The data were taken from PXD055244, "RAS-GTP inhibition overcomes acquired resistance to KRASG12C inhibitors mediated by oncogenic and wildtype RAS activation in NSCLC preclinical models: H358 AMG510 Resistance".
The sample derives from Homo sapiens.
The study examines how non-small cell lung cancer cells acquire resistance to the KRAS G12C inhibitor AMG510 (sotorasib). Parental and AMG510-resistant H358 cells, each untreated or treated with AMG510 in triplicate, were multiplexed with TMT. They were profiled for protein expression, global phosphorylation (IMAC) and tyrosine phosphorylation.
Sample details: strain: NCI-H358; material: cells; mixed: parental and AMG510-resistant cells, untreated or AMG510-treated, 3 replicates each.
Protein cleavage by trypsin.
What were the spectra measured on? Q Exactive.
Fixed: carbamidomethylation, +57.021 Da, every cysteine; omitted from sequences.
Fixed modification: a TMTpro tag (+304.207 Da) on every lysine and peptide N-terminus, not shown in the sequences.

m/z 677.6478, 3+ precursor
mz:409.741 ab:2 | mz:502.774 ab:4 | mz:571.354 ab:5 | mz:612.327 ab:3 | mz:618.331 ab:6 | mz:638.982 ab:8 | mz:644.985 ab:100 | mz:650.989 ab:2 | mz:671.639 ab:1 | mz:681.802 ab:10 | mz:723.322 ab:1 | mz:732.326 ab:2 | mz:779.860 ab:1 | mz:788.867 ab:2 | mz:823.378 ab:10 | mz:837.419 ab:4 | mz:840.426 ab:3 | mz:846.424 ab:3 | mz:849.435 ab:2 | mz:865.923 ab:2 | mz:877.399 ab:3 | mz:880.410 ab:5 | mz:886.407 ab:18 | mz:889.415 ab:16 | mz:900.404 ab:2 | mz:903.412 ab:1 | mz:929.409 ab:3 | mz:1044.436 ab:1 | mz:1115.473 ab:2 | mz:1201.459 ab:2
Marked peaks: 409.74 b6++ | 502.77 b8++ | 681.80 b10++ | 732.33 b11++ | 788.87 b12++ | 571.35 y5-H3PO4 | 929.41 y7-H3PO4 | 1044.44 y8-H3PO4 | 1115.47 y9-H3PO4 | 723.32 b11-H2O++ | 779.86 b12-H2O++ | 823.38 b13-H3PO4++ | 644.99 p-H3PO4+++ | 671.64 p-H2O+++
Top candidate: GGVGSRADY(ph)DTLS(ph)LR
Match confidence: moderate
Other candidates: GGVGSRADY(ph)DT(ph)LSLR (very weak)
Precursor neutral mass: 2029.922 Da